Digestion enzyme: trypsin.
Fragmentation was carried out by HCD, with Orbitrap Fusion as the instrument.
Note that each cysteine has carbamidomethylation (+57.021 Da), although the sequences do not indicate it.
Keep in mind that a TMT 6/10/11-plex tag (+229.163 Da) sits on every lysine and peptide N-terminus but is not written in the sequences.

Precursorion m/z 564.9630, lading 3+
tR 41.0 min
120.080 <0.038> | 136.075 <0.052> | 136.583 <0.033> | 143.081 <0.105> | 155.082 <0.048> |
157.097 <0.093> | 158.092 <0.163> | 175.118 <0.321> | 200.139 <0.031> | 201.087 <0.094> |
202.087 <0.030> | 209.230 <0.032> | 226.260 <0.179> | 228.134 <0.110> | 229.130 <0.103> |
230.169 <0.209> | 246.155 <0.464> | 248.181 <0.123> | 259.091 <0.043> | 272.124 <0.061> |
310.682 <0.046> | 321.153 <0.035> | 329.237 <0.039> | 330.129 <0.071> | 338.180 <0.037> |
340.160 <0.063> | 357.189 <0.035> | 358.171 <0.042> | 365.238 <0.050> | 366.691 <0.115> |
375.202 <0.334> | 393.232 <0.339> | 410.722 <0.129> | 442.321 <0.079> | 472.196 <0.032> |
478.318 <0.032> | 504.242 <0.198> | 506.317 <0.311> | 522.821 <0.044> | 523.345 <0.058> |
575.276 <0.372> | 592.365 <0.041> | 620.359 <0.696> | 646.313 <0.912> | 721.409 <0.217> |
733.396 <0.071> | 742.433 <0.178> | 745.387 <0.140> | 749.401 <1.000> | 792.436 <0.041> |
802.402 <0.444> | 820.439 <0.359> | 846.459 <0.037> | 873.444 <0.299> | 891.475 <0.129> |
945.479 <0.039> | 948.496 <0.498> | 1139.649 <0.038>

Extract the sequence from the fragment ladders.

The precursor is at m/z 564.9630, its charge is 3+, and its neutral mass is 1691.867 Da.

The y-ion series, read from the C-terminus, with a start of 19.018 (water plus a proton):
y1 175.118: +156.100 = R
y2 246.155: +71.037 = A
y3 375.202: +129.047 = E
y4 504.242: +129.040 = E
y5 575.276: +71.034 = A
y6 646.313: +71.037 = A
y7 745.387: +99.074 = V
y8 802.402: +57.015 = G
y9 873.444: +71.042 = A
The gap from the last y ion to the whole peptide (MH+) is 819.43, which corresponds to a gap, not read here

The b ladder begins at 1.007 (a proton) and is read from the N-terminus:
b1 393.232: +392.225 = Y with the terminal +229.16
b2 506.317: +113.085 = L/I
b3 620.359: +114.042 = N
b4 749.401: +129.042 = E
b5 820.439: +71.038 = A
b6 891.475: +71.036 = A
b7 948.496: +57.021 = G

Peptide matched to the spectrum: YLNEAAGVAAEEAR, computed mass 1691.868 Da. These steps cannot tell L from I.

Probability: 99%
Fragment ions:
| m/z | ion |
|---|---|
| 175.12 | y_1 +R |
| 246.16 | y_2 +A |
| 375.20 | y_3 +E |
| 504.24 | y_4 +E |
| 575.28 | y_5 +A |
| 646.31 | y_6 +A |
| 745.39 | y_7 +V |
| 802.40 | y_8 +G |
| 873.44 | y_9 +A |
| 393.23 | b_1 +Y |
| 506.32 | b_2 +L |
| 620.36 | b_3 +N |
| 749.40 | b_4 +E |
| 820.44 | b_5 +A |
| 891.48 | b_6 +A |
| 948.50 | b_7 +G |
| 158.09 | y_1-NH3 |
| 229.13 | y_2-NH3 |
| 357.19 | y_3-H2O |
| 358.17 | y_3-NH3 |
| 365.24 | a_1 |
| 478.32 | a_2 |
| 592.37 | a_3 |
| 721.41 | a_4 |
| 143.08 | AA internal |
| 157.10 | GV internal |
| 200.14 | LN-CO internal |
| 201.09 | EA internal |
| 228.13 | LN internal |
| 259.09 | EE internal |
| 272.12 | EAA internal |
| 330.13 | AEE internal |
| 136.08 | imm. Y |
| 230.17 | tag ion |